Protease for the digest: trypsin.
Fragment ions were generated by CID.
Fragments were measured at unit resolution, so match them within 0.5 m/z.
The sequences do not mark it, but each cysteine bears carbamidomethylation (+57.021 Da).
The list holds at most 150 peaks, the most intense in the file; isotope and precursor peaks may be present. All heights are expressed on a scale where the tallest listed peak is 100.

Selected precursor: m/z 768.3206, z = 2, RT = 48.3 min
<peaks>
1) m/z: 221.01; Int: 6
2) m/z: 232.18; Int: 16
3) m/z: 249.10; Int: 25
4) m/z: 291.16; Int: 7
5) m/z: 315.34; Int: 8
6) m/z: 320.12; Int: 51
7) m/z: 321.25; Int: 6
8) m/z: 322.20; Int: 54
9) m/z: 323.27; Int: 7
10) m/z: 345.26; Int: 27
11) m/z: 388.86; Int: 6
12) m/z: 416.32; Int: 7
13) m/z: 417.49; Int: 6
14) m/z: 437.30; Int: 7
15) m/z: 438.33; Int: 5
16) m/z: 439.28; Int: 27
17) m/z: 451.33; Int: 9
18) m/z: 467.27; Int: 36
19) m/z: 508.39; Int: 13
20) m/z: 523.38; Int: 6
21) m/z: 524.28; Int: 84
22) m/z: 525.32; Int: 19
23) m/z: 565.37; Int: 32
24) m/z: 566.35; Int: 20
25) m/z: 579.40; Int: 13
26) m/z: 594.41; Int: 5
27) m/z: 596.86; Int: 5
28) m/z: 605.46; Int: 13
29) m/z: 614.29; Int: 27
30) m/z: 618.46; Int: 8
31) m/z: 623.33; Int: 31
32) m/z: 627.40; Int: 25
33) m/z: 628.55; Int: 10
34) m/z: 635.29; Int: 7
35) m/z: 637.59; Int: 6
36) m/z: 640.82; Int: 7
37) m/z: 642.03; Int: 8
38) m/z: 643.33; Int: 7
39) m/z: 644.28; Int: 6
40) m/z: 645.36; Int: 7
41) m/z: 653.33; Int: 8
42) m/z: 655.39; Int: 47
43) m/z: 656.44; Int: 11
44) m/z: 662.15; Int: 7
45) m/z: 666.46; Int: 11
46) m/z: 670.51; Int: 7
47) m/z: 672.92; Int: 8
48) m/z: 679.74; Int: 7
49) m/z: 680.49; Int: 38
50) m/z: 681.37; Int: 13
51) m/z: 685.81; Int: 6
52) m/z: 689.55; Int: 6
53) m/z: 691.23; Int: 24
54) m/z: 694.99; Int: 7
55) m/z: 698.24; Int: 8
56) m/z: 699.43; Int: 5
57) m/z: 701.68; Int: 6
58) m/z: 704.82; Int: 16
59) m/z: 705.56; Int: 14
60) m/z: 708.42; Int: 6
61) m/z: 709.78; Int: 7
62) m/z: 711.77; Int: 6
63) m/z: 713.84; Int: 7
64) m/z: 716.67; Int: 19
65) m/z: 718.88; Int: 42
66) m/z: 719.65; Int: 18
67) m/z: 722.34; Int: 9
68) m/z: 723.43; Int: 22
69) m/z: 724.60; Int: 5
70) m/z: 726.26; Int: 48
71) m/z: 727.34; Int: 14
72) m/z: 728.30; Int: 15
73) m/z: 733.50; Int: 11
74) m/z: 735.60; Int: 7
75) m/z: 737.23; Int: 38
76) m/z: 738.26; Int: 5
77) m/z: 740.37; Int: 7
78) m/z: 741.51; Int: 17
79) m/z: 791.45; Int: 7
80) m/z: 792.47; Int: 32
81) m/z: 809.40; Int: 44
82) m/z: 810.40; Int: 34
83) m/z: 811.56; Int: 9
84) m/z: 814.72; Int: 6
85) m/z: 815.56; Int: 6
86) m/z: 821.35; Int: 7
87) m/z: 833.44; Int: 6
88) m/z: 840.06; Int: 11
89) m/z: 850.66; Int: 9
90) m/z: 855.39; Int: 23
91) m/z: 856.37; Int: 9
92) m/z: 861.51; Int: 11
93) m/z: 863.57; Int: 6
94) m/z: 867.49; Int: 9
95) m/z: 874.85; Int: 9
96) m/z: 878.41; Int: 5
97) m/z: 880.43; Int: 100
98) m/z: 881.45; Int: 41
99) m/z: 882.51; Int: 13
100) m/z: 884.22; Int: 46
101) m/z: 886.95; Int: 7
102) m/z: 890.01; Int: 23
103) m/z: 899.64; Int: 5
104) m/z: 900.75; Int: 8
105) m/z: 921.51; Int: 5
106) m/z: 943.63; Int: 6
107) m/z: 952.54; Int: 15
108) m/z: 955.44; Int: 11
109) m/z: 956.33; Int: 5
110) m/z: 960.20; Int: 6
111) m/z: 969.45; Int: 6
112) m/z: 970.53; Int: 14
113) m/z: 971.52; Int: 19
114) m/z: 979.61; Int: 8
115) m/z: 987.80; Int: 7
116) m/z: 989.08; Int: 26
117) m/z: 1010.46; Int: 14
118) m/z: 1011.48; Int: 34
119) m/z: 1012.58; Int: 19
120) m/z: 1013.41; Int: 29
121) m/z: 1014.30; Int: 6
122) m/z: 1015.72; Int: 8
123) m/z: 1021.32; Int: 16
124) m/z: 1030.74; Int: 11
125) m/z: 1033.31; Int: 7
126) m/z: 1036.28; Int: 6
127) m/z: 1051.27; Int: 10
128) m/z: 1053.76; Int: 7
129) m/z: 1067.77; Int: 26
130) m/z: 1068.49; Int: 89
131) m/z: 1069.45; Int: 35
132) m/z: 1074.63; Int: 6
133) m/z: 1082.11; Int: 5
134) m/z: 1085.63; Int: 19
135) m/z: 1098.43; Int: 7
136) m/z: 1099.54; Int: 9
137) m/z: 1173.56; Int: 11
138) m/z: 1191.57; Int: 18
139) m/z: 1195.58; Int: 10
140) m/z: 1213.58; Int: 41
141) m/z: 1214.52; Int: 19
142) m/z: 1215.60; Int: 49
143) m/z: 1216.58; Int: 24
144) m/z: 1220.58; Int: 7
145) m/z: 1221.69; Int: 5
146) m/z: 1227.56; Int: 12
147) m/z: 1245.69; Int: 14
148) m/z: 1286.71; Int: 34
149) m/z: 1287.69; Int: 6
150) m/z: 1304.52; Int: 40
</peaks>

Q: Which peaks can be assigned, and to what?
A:
- y2+, 232.18
- b2+, 291.16
- y3+, 345.26
- b3+, 451.33
- y4+, 508.39
- y5+, 565.37
- y11++, 623.33
- y6+, 666.46
- a5+, 698.24
- y7+, 723.43
- y7+ 13C, 724.60
- b5+, 726.26
- b5+ 13C, 727.34
- y8+, 810.40
- y8+ 13C, 811.56
- y9+, 970.53
- b8+, 971.52
- b9-H2O+, 1010.46
- y10+, 1085.63
- b10+, 1191.57
- y11-H2O+, 1227.56
- y11+, 1245.69
- b11+, 1304.52

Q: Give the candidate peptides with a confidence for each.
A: [Formyl]-YVCDCSGTGYLGR
Match probability: 90%